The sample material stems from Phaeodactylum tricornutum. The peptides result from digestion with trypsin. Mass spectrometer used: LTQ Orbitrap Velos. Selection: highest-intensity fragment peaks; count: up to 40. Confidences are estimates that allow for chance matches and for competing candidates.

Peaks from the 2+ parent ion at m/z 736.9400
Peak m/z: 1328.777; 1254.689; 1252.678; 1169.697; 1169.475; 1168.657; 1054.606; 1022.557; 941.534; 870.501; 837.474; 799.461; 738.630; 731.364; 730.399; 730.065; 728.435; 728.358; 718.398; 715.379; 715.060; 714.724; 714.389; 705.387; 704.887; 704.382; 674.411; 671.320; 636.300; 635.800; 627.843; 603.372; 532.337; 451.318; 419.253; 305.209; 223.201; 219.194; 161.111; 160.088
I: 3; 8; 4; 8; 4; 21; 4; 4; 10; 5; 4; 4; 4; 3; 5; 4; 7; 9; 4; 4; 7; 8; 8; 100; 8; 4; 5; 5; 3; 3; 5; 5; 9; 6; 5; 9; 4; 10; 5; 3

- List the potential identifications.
  1. (itraq8)-NIAAYGQK(itraq8) (confident)

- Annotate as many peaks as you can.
    305.209 whole tag
  419.253 b1
  451.318 y1
  532.337 b2
  603.372 b3
  674.411 b4
  728.435 p-NH3^2
  799.461 y4
  837.474 b5
  870.501 y5
  941.534 y6
  1022.557 b7
  1054.606 y7

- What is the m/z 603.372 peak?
  Assignment for m/z 603.372: b3, i.e. the first 3 residues (NIA), charge 1+.

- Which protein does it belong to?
  dihydrolipoyllysine-residue succinyltransferase (PTTT1_LOCUS31782, A0A8J9SZL0), residues 271 to 278.